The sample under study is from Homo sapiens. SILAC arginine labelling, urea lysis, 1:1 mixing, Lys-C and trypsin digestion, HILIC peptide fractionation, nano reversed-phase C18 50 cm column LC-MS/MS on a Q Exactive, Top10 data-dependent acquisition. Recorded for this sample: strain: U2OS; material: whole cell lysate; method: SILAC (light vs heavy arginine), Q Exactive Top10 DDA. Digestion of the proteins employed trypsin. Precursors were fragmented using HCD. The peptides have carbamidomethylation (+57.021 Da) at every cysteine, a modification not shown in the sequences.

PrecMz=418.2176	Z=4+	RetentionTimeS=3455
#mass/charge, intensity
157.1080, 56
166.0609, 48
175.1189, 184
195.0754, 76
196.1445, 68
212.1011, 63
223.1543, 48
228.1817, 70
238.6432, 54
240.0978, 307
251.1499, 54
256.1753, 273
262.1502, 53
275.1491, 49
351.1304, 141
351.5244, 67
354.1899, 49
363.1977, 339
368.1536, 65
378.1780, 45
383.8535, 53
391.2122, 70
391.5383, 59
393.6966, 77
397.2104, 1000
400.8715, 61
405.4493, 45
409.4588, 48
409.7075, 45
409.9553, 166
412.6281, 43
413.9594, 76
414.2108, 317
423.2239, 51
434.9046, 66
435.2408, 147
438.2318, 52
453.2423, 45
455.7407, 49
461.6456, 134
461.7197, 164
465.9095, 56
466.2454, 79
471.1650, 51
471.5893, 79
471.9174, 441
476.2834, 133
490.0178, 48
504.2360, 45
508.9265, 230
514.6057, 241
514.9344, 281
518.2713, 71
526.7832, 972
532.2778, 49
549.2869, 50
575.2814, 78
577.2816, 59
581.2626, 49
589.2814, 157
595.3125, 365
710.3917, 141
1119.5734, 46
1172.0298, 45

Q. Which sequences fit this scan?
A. {"(-17.03)-QQQLHGERPHLTSR": 0.99}

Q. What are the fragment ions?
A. 157.1080 = y1-H2O; 175.1189 = y1; 212.1011 = a2; 223.1543 = LH-CO internal; 238.6432 = y4++; 240.0978 = b2; 251.1499 = LH internal; 262.1502 = y2; 351.1304 = b3-NH3; 351.5244 = y9+++; 363.1977 = y3; 368.1536 = b3; 397.2104 = y10+++; 413.9594 = prec-NH3++++; 434.9046 = y11+++; 476.2834 = y4; 518.2713 = y9-NH3++; 526.7832 = y9++; 589.2814 = b10-NH3++; 595.3125 = y10++; 710.3917 = y6

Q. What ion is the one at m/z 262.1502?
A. That's y2 at m/z 262.1502, in other words the last 2 residues (SR), charge 1+.

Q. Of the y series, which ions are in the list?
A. y1, y2, y3, y4, y6, y9, y10 and y11.

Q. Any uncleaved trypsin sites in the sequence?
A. No missed sites.